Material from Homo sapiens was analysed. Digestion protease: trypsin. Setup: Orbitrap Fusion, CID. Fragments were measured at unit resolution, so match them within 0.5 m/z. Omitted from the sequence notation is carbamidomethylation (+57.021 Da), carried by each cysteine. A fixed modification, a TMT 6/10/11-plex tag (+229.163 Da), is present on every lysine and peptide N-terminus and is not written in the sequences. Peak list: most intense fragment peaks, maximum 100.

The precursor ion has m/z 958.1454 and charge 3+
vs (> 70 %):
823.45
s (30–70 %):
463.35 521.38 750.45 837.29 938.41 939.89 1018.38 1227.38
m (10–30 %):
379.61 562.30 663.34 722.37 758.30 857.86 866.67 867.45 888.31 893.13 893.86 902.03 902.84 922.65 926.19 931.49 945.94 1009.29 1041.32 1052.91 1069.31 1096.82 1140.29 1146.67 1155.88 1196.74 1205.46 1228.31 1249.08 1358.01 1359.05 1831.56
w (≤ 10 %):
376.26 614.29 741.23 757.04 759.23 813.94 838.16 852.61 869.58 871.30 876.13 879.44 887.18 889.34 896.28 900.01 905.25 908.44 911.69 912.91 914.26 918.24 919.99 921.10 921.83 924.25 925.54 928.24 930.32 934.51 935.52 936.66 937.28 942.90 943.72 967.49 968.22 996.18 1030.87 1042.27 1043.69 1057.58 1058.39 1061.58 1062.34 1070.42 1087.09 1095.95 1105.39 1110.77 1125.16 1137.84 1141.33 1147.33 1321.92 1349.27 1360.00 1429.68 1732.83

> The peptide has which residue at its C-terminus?
K (lysine).

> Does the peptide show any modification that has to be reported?
No, none.

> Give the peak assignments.
y1 = 376.26, y2 = 463.35, y3 = 562.30, y4 = 663.34, y5 = 750.45, y6 = 837.29, y7 = 938.41, y8 = 1069.31, y12 = 1429.68, y16 = 1831.56, b5 = 758.30, b5++ = 379.61, b7 = 926.19, b8 = 1041.32, b8++ = 521.38, b12++ = 722.37, b18++ = 1018.38, b19++ = 1062.34, b20++ = 1105.39, b21++ = 1155.88, b22++ = 1205.46, b23++ = 1249.08, b5-NH3 = 741.23, b7-H2O = 908.44, b19-H2O++ = 1052.91, y14++ or b14++ = 823.45, b15-H2O++ or y15-H2O++ = 857.86, y15++ or b15++ = 866.67, b16-NH3++ or b16-H2O++ = 893.86, y18++ or b18-H2O++ = 1009.29, y9 or b9 = 1140.29, y10 or b10 = 1227.38, b5 13C = 759.23, y6 13C = 838.16, b8 13C = 1042.27, y8 13C = 1070.42

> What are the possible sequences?
TGVRDPADVSSESDSAMTSSTVSK
Match confidence: 0.99
Alternative assignments: n/a

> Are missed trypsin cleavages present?
1, on the C-terminal side of R4.

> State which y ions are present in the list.
y1, y2, y3, y4, y5, y6, y7, y8, y12 and y16.